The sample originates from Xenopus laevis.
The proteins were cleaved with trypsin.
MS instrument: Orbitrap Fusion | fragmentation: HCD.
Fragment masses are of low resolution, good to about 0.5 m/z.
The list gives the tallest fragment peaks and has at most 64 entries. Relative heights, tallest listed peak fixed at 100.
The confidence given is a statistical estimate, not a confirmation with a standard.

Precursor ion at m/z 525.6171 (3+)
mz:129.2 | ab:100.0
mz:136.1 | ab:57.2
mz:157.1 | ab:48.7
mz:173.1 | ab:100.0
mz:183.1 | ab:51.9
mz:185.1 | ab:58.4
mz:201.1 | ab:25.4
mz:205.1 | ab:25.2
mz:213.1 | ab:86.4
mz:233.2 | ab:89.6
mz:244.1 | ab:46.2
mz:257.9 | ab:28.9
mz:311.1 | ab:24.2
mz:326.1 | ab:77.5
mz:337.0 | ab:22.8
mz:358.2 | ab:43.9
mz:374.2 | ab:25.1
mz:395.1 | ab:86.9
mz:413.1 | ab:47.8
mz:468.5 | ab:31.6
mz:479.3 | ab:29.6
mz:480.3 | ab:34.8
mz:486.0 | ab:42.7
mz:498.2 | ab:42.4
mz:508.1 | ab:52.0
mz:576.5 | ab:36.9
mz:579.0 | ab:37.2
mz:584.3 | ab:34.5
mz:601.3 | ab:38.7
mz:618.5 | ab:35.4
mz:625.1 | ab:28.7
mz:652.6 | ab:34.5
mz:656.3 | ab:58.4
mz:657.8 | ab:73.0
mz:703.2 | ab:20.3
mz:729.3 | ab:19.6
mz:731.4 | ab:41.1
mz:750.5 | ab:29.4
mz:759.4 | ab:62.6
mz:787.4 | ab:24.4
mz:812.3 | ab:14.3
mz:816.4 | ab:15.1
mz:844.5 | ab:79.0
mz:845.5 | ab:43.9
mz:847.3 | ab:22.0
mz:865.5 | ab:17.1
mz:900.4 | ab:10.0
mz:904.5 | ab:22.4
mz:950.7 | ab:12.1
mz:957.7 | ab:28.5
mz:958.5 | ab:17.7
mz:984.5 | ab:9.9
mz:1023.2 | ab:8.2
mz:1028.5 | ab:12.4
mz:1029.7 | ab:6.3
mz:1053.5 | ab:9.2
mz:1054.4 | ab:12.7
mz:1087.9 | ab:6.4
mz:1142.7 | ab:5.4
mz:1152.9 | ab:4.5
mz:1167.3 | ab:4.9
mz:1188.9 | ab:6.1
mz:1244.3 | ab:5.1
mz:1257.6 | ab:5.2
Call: LFGDNALGMAVKNPK [almost certain, 99%]
Modified residues: none
Calculated mass: 1573.8286 Da
Error: +0.5 ppm
Matched intensity: 35%
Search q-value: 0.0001
Protein match: Hypoxia up-regulated protein 1 (hyou1.L, A0A1L8FLI2)
Location: 80-94
Species: Xenopus laevis
Residues the ladder does not order: L1-F2, A10-K12, P14-K15
Ions assigned:
mz:129.2 | ab:100.0 | annotation:y1-H2O
mz:136.1 | ab:57.2 | annotation:?
mz:157.1 | ab:48.7 | annotation:?
mz:173.1 | ab:100.0 | annotation:?
mz:183.1 | ab:51.9 | annotation:?
mz:185.1 | ab:58.4 | annotation:?
mz:201.1 | ab:25.4 | annotation:?
mz:205.1 | ab:25.2 | annotation:?
mz:213.1 | ab:86.4 | annotation:?
mz:233.2 | ab:89.6 | annotation:a2
mz:244.1 | ab:46.2 | annotation:y2
mz:257.9 | ab:28.9 | annotation:?
mz:311.1 | ab:24.2 | annotation:?
mz:326.1 | ab:77.5 | annotation:?
mz:337.0 | ab:22.8 | annotation:?
mz:358.2 | ab:43.9 | annotation:y3
mz:374.2 | ab:25.1 | annotation:?
mz:395.1 | ab:86.9 | annotation:b8++
mz:413.1 | ab:47.8 | annotation:?
mz:468.5 | ab:31.6 | annotation:?
mz:479.3 | ab:29.6 | annotation:y9++
mz:480.3 | ab:34.8 | annotation:?
mz:486.0 | ab:42.7 | annotation:?
mz:498.2 | ab:42.4 | annotation:?
mz:508.1 | ab:52.0 | annotation:?
mz:576.5 | ab:36.9 | annotation:?
mz:579.0 | ab:37.2 | annotation:?
mz:584.3 | ab:34.5 | annotation:?
mz:601.3 | ab:38.7 | annotation:?
mz:618.5 | ab:35.4 | annotation:?
mz:625.1 | ab:28.7 | annotation:?
mz:652.6 | ab:34.5 | annotation:?
mz:656.3 | ab:58.4 | annotation:y6
mz:657.8 | ab:73.0 | annotation:y13++
mz:703.2 | ab:20.3 | annotation:?
mz:729.3 | ab:19.6 | annotation:?
mz:731.4 | ab:41.1 | annotation:y14++ or b7
mz:750.5 | ab:29.4 | annotation:?
mz:759.4 | ab:62.6 | annotation:?
mz:787.4 | ab:24.4 | annotation:y7
mz:812.3 | ab:14.3 | annotation:?
mz:816.4 | ab:15.1 | annotation:?
mz:844.5 | ab:79.0 | annotation:y8
mz:845.5 | ab:43.9 | annotation:y8 isotope
mz:847.3 | ab:22.0 | annotation:?
mz:865.5 | ab:17.1 | annotation:?
mz:900.4 | ab:10.0 | annotation:?
mz:904.5 | ab:22.4 | annotation:?
mz:950.7 | ab:12.1 | annotation:?
mz:957.7 | ab:28.5 | annotation:y9
mz:958.5 | ab:17.7 | annotation:y9 isotope
mz:984.5 | ab:9.9 | annotation:?
mz:1023.2 | ab:8.2 | annotation:?
mz:1028.5 | ab:12.4 | annotation:y10
mz:1029.7 | ab:6.3 | annotation:y10 isotope
mz:1053.5 | ab:9.2 | annotation:?
mz:1054.4 | ab:12.7 | annotation:?
mz:1087.9 | ab:6.4 | annotation:?
mz:1142.7 | ab:5.4 | annotation:y11
mz:1152.9 | ab:4.5 | annotation:?
mz:1167.3 | ab:4.9 | annotation:?
mz:1188.9 | ab:6.1 | annotation:?
mz:1244.3 | ab:5.1 | annotation:?
mz:1257.6 | ab:5.2 | annotation:y12